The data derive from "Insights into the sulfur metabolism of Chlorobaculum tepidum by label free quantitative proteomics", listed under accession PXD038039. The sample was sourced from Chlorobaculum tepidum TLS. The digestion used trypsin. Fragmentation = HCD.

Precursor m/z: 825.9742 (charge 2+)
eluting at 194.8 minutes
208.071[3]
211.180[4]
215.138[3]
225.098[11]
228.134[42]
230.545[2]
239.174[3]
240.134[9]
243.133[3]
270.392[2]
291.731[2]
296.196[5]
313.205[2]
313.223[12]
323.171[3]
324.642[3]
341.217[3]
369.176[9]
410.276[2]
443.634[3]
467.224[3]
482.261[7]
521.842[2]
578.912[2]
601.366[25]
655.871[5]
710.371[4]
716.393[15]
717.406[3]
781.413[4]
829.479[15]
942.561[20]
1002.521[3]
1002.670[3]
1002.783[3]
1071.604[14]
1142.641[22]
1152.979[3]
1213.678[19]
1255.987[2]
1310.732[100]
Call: GLGLPAAELLDAILER (0.99)
PTMs: none | Chemical formula: C74H127N19O23 | Calculated mass: 1649.9352 Da | Error: -0.8 ppm | Explained intensity: 81% | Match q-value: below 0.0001 | Protein's organism: Chlorobaculum tepidum | Neutral mass: 1649.934 Da
Peak identities:
215.138  internal EL-CO
228.134  b3
240.134  internal PAA
243.133  internal EL
313.223  a4
341.217  b4
369.176  internal PAAE
482.261  internal PAAEL
601.366  y5
655.871  y12++
716.393  y6
829.479  y7
942.561  y8
1071.604  y9
1142.641  y10
1213.678  y11
1310.732  y12